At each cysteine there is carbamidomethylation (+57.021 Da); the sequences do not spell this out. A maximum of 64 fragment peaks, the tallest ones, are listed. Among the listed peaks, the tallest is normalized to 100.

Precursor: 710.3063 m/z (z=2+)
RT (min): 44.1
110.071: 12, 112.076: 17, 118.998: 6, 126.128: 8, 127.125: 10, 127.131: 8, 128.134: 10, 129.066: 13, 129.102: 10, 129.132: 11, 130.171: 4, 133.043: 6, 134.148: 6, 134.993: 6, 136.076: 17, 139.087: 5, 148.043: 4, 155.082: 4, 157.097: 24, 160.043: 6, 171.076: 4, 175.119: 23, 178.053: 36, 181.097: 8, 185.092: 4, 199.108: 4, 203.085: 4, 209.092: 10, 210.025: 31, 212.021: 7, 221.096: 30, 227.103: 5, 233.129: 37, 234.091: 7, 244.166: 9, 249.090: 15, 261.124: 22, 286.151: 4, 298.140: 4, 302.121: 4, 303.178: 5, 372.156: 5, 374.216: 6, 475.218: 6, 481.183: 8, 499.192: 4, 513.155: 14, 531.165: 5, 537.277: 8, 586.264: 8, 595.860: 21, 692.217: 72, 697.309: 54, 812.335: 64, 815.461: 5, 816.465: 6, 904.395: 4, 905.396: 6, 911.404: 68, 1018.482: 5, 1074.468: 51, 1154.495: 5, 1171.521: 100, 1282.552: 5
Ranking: {"M[Oxidation]TPYVDCYAQR": "99%"}
Modified residues: oxidation on M1 | Formula: C60H90N16O20S2 | Calculated mass: 1418.5959 Da | Precursor error: +1.5 ppm | Intensity explained: 55% | Cleavages seen: 9 of 10 | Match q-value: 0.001 | Measured neutral mass: 1418.598 Da | Residues the ladder does not order: M1-T2
What each peak is: {"imm C(cam)": 133.043, "imm Y": 136.076, "y1": 175.119, "TP-18 internal": 181.097, "b2-64": 185.092, "TP internal": 199.108, "a2": 221.096, "PY-28 internal": 233.129, "b2": 249.090, "PY internal": 261.124, "y2-17": 286.151, "y2": 303.178, "y3": 374.216, "PYVD internal": 475.218, "y4": 537.277, "y9^2": 586.264, "y5": 697.309, "y6": 812.335, "y7": 911.404, "y8": 1074.468, "y9-17": 1154.495, "y9": 1171.521}

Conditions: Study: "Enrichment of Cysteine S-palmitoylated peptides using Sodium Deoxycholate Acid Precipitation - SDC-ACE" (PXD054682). The study's record names Acyrthosiphon pisum and Mus musculus. Recorded for this sample: material: tissue membrane protein fraction (pooled TMT mix of six tissues); tmt channels: kidney, heart, brain, liver, brown adipose tissue, white adipose tissue (2 replicates each), tissue mixture; extract: SDC-ACE enriched de-palmitoylated peptides; method: TMTpro labelling, high pH RP fractionation, Orbitrap Exploris 480, HCD; fraction: high pH fraction 02. Cleaved with trypsin. Fragmentation technique: HCD.